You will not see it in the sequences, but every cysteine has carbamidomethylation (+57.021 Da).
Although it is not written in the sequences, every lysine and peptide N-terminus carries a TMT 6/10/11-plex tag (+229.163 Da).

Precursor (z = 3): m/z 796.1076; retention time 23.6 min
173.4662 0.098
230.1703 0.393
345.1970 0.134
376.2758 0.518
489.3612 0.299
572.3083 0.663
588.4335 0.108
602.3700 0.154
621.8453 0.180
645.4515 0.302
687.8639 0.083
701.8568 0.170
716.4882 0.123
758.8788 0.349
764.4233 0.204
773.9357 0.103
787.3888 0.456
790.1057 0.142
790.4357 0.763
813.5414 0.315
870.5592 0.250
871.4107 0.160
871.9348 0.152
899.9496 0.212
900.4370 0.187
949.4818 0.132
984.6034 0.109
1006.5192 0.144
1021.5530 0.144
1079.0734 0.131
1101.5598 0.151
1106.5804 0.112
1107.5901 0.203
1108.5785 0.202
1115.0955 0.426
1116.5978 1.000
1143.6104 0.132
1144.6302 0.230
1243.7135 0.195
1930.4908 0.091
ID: DYYKDVCNGPAGVLK, 99%
Modifications: only the fixed ones
Elemental formula: C99[13C]12H175N22[15N]3O30S
Precursor mass error: +1.6 ppm
Intensity explained: 64%
Protein: Pherophorin domain-containing protein (CHLRE_02g095150v5, A0A2K3E1Y4)
Residues: 87-101
Organism: Chlamydomonas reinhardtii
Neutral mass: 2385.301 Da
Order not shown by the fragments: Y2-D5
Fragment matches:
| m/z | ion |
|---|---|
| 230.1703 | cleaved tag |
| 345.1970 | b1+ |
| 376.2758 | y1+ |
| 489.3612 | y2+ |
| 572.3083 | b5++ |
| 588.4335 | y3+ |
| 621.8453 | b6++ |
| 645.4515 | y4+ |
| 701.8568 | b7++ |
| 716.4882 | y5+ |
| 758.8788 | b8++ |
| 787.3888 | b9++ |
| 790.1057 | precursor-H2O+++ |
| 790.4357 | precursor-NH3+++ |
| 813.5414 | y6+ |
| 870.5592 | y7+ |
| 899.9496 | b12++ |
| 949.4818 | b13++ |
| 984.6034 | y8+ |
| 1021.5530 | y14++ |
| 1143.6104 | b5+ |
| 1144.6302 | y9+ |
| 1243.7135 | y10+ |

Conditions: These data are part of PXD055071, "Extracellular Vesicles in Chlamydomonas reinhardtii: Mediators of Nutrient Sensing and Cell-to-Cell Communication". Origin (species): Chlamydomonas reinhardtii. The sample: material: extracellular vesicles from culture medium. Proteins were subjected to digestion with trypsin. Instrument = Orbitrap Fusion; fragmentation = HCD.